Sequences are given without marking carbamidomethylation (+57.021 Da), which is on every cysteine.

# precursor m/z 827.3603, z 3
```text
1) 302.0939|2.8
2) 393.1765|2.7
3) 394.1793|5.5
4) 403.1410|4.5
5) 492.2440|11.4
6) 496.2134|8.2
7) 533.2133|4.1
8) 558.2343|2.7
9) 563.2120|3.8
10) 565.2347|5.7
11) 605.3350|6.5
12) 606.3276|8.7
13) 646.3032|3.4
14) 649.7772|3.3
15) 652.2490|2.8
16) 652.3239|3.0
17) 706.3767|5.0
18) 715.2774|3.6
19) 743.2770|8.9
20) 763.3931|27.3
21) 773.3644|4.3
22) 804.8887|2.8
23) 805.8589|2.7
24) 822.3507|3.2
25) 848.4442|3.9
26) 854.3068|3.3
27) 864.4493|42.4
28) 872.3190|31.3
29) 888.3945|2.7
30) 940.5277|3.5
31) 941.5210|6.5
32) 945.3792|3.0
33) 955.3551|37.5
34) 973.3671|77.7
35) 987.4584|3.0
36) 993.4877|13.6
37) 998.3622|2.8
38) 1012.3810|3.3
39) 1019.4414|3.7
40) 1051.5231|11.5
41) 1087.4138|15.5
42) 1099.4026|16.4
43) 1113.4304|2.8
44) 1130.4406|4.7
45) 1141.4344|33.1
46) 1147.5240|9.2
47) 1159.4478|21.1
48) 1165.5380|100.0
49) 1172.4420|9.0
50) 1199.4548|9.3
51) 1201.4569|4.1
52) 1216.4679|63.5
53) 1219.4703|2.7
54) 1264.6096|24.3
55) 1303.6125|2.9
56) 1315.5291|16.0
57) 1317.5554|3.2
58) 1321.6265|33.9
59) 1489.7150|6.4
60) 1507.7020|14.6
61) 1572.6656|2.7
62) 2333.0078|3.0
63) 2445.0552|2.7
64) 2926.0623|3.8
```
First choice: HTQESCETWGVN(deam)GETGTLVDMK
P(correct): 98%
Elemental formula: C102H158N28O40S2; Theoretical neutral mass: 2479.0632 Da; Matched intensity: 79%; Cleavages seen: 14 of 21; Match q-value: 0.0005
Ion assignments: y(3) = 393.1765 | y(4) = 492.2440 | y(5) = 605.3350 | y(6) = 706.3767 | y(7) = 763.3931 | y(8) = 864.4493 | y(9) = 993.4877 | y(11) = 1165.5380 | y(12) = 1264.6096 | y(13) = 1321.6265 | y(14) = 1507.7020 | y(15)^2+ = 804.8887 | b(4) = 496.2134 | b(6) = 743.2770 | b(7) = 872.3190 | b(8) = 973.3671 | b(9) = 1159.4478 | b(10) = 1216.4679 | b(11) = 1315.5291 | y(11)-H2O = 1147.5240 | y(13)-H2O = 1303.6125 | y(14)-H2O = 1489.7150 | b(5)-H2O = 565.2347 | b(7)-H2O = 854.3068 | b(8)-H2O = 955.3551 | b(9)-H2O = 1141.4344 | b(10)-NH3 = 1199.4548 | a(6) = 715.2774

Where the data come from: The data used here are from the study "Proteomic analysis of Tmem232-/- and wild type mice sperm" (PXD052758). Sampled organism(s): Mus musculus. Protein cleavage by trypsin. The instrument used was timsTOF Pro. The peak lists were processed by MaxQuant, which moves fragments of known charge to their 1+ m/z.